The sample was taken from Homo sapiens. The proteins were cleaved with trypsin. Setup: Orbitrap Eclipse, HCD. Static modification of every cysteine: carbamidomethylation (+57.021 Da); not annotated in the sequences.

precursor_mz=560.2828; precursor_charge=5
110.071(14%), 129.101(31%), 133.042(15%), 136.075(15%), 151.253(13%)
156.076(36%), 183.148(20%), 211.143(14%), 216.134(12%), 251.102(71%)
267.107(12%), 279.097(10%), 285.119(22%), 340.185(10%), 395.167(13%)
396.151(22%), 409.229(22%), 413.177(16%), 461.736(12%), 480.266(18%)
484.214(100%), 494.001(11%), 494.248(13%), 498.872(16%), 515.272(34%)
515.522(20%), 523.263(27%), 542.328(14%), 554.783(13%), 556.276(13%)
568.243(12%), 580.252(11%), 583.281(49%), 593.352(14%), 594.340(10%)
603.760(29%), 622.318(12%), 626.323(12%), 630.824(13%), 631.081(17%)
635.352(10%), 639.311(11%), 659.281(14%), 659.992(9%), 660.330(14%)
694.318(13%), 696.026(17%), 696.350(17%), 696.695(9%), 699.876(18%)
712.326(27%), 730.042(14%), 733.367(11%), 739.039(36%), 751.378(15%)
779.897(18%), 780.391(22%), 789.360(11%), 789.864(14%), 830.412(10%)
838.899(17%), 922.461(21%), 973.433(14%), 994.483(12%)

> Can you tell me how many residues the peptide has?
25 residues in total.

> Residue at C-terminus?
Histidine, written H.

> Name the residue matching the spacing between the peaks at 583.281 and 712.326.
Observed difference: 129.045. Matching residue: glutamate (E). Residue mass: 129.043.

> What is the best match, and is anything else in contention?
DYSKKPTPDKCAADVKAPLEVAQEH (99%)

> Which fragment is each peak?
y(1)+ at 156.08; y(2)+ at 285.12; y(3)+ at 413.18; y(4)+ at 484.21; y(5)+ at 583.28; y(6)+ at 712.33; y(8)+ at 922.46; y(8)++ at 461.74; y(18)+++ at 659.99; b(2)+ at 279.10; b(5)+ at 622.32; b(14)++ at 789.36; b(15)++ at 838.90; b(19)+++ at 696.03; b(20)+++ at 739.04; y(2)-H2O+ at 267.11; y(3)-H2O+ at 395.17; y(3)-NH3+ at 396.15; y(6)-H2O+ at 694.32; a(2)+ at 251.10; internal PL-CO at 183.15; internal PL at 211.14; internal SK at 216.13; internal PLE at 340.19; imm(H) at 110.07; imm(C(cam)) at 133.04; imm(Y) at 136.08; y(18)+++ 13C at 660.33; b(14)++ 13C at 789.86

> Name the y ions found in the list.
y1, y2, y3, y4, y5, y6, y8 and y18.

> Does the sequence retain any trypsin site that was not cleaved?
3 missed, following K4, K10 and K16.

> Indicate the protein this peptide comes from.
Pyridoxal phosphate homeostasis protein (PLPBP, O94903), residues 251 to 275.

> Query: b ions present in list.
b2, b5, b14, b15, b19 and b20.